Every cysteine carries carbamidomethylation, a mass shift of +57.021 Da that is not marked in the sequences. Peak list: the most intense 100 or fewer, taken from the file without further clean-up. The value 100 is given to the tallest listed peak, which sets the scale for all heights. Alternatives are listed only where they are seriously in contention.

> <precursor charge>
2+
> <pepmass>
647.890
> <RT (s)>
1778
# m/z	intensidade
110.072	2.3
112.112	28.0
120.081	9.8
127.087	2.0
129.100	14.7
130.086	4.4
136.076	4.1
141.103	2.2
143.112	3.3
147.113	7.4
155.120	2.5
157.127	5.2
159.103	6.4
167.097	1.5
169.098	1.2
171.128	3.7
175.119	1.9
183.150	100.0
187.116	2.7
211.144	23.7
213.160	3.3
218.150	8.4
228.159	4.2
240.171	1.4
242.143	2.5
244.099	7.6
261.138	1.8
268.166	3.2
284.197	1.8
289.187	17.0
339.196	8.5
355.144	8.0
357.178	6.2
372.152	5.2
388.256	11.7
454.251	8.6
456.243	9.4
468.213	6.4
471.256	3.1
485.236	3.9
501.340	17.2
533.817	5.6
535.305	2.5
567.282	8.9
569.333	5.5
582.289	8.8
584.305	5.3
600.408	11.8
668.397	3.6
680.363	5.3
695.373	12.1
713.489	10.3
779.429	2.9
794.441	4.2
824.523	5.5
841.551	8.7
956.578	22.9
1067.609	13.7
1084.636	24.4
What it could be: {"[Delta:H(2)C(2)]-ALQDQLVLVAAK": "85%", "something else": "15%"}
Theoretical neutral mass: 1293.7656 Da
Intensity explained: 66%
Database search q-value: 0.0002
Precursor neutral mass: 1293.765 Da
Residues the ladder does not order: A1-L2
Ions assigned: 147.113 is y1, 218.150 is y2, 289.187 is y3, 388.256 is y4, 501.340 is y5, 600.408 is y6, 713.489 is y7, 841.551 is y8, 956.578 is y9, 1084.636 is y10, 211.144 is b2, 582.289 is b5, 695.373 is b6, 794.441 is b7, 130.086 is y1-NH3, 824.523 is y8-NH3, 1067.609 is y10-NH3, 533.817 is y10-H2O^2, 183.150 is a2, 213.160 is internal-LV, 284.197 is internal-LVA, 357.178 is internal-LQD, 372.152 is internal-QDQ, 456.243 is internal-DQLV, 485.236 is internal-LQDQ

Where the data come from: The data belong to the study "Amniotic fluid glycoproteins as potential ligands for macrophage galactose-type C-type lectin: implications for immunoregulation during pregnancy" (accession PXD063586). Species: Homo sapiens. Sample conditions: material: amniotic fluid. Proteolysis: trypsin. Spectrometer: Orbitrap Exploris 480.